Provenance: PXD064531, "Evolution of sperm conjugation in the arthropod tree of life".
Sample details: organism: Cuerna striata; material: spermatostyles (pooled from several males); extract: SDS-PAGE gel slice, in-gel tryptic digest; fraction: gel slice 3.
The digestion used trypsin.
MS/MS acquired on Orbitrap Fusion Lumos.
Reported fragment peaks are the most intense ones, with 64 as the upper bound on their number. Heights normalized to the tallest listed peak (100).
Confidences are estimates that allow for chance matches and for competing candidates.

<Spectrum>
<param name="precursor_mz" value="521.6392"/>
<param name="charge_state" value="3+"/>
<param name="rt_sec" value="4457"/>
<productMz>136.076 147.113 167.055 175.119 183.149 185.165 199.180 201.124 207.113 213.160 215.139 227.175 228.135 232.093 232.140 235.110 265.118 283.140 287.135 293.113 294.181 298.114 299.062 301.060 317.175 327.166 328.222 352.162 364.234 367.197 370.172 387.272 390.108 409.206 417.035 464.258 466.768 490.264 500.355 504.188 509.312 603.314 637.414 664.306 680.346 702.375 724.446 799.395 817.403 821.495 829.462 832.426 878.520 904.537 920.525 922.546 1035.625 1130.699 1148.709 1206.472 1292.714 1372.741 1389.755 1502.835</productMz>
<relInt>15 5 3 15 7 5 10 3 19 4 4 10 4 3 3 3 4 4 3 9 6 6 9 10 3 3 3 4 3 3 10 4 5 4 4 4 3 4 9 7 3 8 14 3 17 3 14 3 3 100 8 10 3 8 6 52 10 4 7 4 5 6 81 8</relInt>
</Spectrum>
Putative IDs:
1) GGNSVLLTPSHLVLR: confident
Modified residues: none
Calculated monoisotopic mass: 1561.8940 Da
Precursor mass error: +1.1 ppm
Share of listed intensity explained: 40%
Bond coverage: 9 of 14
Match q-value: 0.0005
Neutral mass: 1561.896 Da
Stretches of unproven order: G1-V5, V13-L14
Fragment assignments: 821.495 -> y7 | 922.546 -> y8 | 175.119 -> y1 | 724.446 -> y6 | 637.414 -> y5 | 1035.625 -> y9 | 500.355 -> y4 | 904.537 -> y8-H2O | 1148.709 -> y10 | 298.114 -> b4-H2O | 1130.699 -> y10-H2O | 387.272 -> y3 | 509.312 -> y9-H2O 2+ | 328.222 -> internal-LLT
Looks chimeric with: SFSGSLIPSERPGHVLLER (4+, m/z 521.03): 920.525 -> y8 | 1292.714 -> y11 | 1389.755 -> y12 | 1502.835 -> y13